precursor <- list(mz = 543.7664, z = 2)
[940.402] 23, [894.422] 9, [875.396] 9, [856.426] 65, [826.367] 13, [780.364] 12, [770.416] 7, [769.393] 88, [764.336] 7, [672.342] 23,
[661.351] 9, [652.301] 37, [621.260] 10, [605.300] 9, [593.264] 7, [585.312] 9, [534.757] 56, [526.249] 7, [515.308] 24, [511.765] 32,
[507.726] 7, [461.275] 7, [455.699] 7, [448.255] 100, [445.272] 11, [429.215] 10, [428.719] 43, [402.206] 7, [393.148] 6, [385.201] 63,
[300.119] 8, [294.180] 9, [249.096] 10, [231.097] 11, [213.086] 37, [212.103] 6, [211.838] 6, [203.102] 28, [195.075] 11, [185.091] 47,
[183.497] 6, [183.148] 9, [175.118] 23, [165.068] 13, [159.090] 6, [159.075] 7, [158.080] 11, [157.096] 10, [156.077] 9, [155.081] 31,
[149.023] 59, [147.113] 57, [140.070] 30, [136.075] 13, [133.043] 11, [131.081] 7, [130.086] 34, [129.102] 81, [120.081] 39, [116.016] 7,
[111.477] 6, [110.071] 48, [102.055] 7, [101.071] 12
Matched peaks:
102.055: a1
110.071: imm. H
120.081: imm. F
129.102: y1-H2O
130.086: y1-NH3
147.113: y1
155.081: int(PG)
157.096: int(SP-CO)
185.091: int(SP)
203.102: a2
213.086: b2-H2O
231.097: b2
294.180: y2
300.119: b3-H2O
385.201: y7²⁺
428.719: y8²⁺
448.255: y4
534.757: p-H2O²⁺
585.312: y5
621.260: b6-H2O
672.342: y6
769.393: y7
856.426: y8
940.402: b9
Ranked matches:
  ETSPSHPGFK, 99%
Mods: none | Calculated mass: 1085.5142 Da | Explained intensity: 65% | Measured neutral mass: 1085.518 Da

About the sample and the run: Source species: Homo sapiens. Sample details: fraction: 06. Enzymatic digestion was performed using trypsin. Spectra were acquired by HCD fragmentation.